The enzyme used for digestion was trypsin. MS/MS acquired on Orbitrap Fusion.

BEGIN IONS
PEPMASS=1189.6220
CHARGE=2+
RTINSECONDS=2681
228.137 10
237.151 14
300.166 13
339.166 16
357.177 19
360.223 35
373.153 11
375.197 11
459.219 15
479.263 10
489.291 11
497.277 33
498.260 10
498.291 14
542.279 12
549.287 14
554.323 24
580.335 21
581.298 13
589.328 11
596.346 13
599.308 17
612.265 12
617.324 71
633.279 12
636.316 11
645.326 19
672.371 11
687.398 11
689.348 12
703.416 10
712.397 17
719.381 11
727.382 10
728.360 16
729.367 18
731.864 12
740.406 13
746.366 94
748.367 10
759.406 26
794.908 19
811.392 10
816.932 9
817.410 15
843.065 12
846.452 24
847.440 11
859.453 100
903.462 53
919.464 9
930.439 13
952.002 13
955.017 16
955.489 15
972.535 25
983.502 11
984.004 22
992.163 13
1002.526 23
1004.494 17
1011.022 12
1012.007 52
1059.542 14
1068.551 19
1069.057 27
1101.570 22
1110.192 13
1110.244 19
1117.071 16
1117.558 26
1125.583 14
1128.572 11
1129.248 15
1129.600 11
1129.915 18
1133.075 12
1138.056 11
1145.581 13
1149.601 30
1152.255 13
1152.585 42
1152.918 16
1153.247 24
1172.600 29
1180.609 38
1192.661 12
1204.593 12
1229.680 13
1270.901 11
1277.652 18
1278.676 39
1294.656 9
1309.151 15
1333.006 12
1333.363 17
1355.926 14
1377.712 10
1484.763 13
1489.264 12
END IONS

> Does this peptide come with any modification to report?
No reportable modification.

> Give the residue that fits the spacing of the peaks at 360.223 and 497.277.
The peaks are 137.054 apart, matching histidine (H) with residue mass 137.059.

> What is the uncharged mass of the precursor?
That works out to 2377.229 Da: (m/z − 1.00728) × 2.

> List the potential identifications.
{"IEIGGFEILEGAFVGSYVHVNK": 0.99}

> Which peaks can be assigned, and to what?
b8 859.453
b7 746.366
b6 617.324
y8 903.462
y19++ 1012.007
precursor-H2O++ 1180.609
y3 360.223
y4 497.277
y10 1149.601
y20++ M+1 1069.057
y6 759.406
b9 972.535
y7 846.452
y9 1002.526
b10 1101.570
y18++ M+1 984.004
y20++ 1068.551
int(EIGG) 357.177
y12 1277.652
b6-H2O 599.308
b7-H2O 728.360
b20++ 1059.542
y5 596.346
y21++ 1133.075
y18++ 983.502
int(IGGF) 375.197
a6 589.328
y15++ 816.932

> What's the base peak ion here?
m/z 859.453 is identified as b8, representing the first 8 residues (IEIGGFEI), charge 1+.